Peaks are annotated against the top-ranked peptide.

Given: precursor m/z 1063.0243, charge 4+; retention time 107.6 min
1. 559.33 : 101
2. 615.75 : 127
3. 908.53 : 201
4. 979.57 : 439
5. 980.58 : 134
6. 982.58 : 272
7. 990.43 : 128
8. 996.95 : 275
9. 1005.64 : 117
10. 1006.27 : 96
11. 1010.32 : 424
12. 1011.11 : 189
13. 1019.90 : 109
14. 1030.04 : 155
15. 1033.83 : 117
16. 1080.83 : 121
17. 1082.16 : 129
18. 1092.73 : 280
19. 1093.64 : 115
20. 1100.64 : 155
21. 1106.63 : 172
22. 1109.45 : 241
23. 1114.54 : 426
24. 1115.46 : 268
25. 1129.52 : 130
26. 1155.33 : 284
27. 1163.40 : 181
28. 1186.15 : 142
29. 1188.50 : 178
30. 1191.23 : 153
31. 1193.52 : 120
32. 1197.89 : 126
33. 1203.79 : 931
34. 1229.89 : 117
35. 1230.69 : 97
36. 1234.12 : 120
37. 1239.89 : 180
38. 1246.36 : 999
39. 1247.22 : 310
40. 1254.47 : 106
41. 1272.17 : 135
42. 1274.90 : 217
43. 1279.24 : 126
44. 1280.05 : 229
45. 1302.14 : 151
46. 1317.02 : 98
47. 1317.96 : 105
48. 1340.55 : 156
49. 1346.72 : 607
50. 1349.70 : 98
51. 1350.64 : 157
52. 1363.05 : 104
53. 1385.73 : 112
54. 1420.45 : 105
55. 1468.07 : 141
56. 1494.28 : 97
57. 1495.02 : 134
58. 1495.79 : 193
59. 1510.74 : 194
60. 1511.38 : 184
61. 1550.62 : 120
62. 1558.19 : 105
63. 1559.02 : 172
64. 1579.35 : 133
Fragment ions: 559.33 = y5, 908.53 = y8 +FSD, 979.57 = y9 +A, 1092.73 = y10 +L, 1080.83 = y18^2+, 1109.45 = y19^2+ +G, 1494.28 = y26^2+, 1558.19 = y27^2+ +K, 1246.36 = y33^3+, 1279.24 = y34^3+ +V, 1193.52 = b22^2+, 1114.54 = b30^3+, 980.58 = y9 M+1, 1093.64 = y10 M+1
Suggested sequence: VLSNVESGFSLKPC(cam)ALSEIGC(cam)HMNIFQHLAFSDVDVAR at M+1
Est. probability: 0.75
Alternative assignments: VLSNVESGFSLKPC(cam)ALSEIGC(cam)HMN(deam)IFQHLAFSDVDVAR - 0.10
Species: Homo sapiens; Measured neutral mass: 4248.068 Da (M+1 peak)

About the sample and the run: Biological source: Homo sapiens. The proteins were cleaved with trypsin. The fragmentation method was CID, and the measurements were made on LTQ Orbitrap Elite. Fragment tolerance: 0.5 m/z.